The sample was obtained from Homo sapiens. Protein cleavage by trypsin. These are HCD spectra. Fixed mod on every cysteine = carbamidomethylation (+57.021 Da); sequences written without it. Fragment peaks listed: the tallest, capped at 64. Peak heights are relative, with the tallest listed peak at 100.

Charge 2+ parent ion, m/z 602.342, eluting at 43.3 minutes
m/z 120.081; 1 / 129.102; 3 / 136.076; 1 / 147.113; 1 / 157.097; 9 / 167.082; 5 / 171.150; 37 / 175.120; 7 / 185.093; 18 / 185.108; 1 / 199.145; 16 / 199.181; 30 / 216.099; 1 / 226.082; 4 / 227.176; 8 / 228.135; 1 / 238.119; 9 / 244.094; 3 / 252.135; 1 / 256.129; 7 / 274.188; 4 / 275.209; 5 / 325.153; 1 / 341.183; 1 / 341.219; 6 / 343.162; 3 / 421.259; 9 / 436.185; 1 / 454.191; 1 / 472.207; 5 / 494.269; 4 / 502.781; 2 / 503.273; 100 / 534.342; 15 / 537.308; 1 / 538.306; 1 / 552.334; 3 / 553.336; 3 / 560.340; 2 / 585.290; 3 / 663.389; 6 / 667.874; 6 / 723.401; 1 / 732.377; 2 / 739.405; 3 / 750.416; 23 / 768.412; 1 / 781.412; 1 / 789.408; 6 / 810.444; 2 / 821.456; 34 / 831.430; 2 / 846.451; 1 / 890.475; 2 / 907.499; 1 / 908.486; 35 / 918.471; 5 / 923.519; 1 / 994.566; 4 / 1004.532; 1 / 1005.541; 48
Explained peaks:
| m/z | ion |
|---|---|
| 175.120 | y1 |
| 274.188 | y2 |
| 421.259 | y3 |
| 534.342 | y4 |
| 663.389 | y5 |
| 750.416 | y6 |
| 821.456 | y7 |
| 908.486 | y8 |
| 1005.541 | y9 |
| 503.273 | y9++ |
| 199.145 | b2 |
| 890.475 | y8-H2O |
| 494.269 | y9-H2O++ |
| 171.150 | a2 |
| 157.097 | internal PS-CO |
| 167.082 | internal PS-H2O |
| 185.093 | internal PS |
| 238.119 | internal PSA-H2O |
| 256.129 | internal PSA |
| 343.162 | internal PSAS |
| 472.207 | internal PSASQ[Deamidated] |
| 585.290 | internal PSASQ[Deamidated]L |
| 120.081 | imm F |
Shortlist:
1. VVPSASQ[Deamidated]LFVR (prob. 99%)
Modifications: deamidation on Q7 | Formula: C55H90N14O16 | Explained intensity: 77% | Cleavages seen: 9 of 10 | Neutral mass: 1202.669 Da | Stretches of unproven order: none